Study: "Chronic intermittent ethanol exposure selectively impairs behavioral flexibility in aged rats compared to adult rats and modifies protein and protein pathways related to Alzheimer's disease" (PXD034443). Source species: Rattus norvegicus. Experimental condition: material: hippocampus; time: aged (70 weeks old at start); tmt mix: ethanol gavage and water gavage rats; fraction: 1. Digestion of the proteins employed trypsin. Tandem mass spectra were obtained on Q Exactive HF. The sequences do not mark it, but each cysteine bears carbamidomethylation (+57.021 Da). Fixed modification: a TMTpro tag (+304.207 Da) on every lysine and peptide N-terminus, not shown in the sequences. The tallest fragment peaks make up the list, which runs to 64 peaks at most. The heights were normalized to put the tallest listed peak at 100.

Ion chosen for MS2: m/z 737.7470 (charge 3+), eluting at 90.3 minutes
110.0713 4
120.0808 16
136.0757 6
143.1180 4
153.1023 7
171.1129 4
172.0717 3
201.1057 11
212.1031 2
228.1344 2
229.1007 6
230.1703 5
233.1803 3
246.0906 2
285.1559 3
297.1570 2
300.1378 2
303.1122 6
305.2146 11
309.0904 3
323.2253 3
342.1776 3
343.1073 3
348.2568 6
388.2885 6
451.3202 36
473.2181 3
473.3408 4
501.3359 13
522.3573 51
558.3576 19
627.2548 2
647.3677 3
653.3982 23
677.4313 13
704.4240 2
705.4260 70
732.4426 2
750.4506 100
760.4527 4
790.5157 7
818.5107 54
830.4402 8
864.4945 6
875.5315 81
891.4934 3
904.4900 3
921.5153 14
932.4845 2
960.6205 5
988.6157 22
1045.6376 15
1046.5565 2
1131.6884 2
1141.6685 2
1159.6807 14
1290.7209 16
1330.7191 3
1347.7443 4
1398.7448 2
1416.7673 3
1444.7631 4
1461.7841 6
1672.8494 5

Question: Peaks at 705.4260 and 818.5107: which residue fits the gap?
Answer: Here the gap is 113.0847, a match for leucine or isoleucine (L/I) with its residue mass of 113.0841.

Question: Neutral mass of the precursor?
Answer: First m/z − 1.00728, then × 3: 2210.219 Da.

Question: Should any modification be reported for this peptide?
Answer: The answer is no.

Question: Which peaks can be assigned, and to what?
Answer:
mz,ion
451.3202,y1 +K
522.3573,y2 +A
653.3982,y3 +M
750.4506,y4 +P
864.4945,y5 +N
921.5153,y6 +G
501.3359,b2 +PV
558.3576,b3 +G
705.4260,b4 +F
818.5107,b5 +I
875.5315,b6 +G
988.6157,b7 +L
1045.6376,b8 +G
1159.6807,b9 +N
1290.7209,b10 +M
1347.7443,b11 +G
1461.7841,b12 +N
732.4426,y4-H2O
904.4900,y6-NH3
1141.6685,b9-H2O
1330.7191,b11-NH3
1444.7631,b12-NH3
1672.8494,b14-NH3
473.3408,a2
677.4313,a4
790.5157,a5
960.6205,a7
1131.6884,a9
143.1180,int IG-CO
171.1129,int IG
172.0717,int GN
201.1057,int PM-CO
212.1031,int NP
228.1344,int GLG
229.1007,int PM
246.0906,int NM
285.1559,int LGN
300.1378,int PMA
303.1122,int GNM
342.1776,int GLGN
120.0808,F immonium
305.2146,cleaved tag

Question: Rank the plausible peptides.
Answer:
1) PVGFIGLGNMGNPMAK (0.99)

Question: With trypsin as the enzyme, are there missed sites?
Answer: No missed cleavages.

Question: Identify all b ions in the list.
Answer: b2, b3, b4, b5, b6, b7, b8, b9, b10, b11 and b12.

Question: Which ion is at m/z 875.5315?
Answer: m/z: 875.5315 | Ion: b6 | Description: the first 6 residues (PVGFIG), charge 1+

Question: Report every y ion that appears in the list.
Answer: y1, y2, y3, y4, y5 and y6.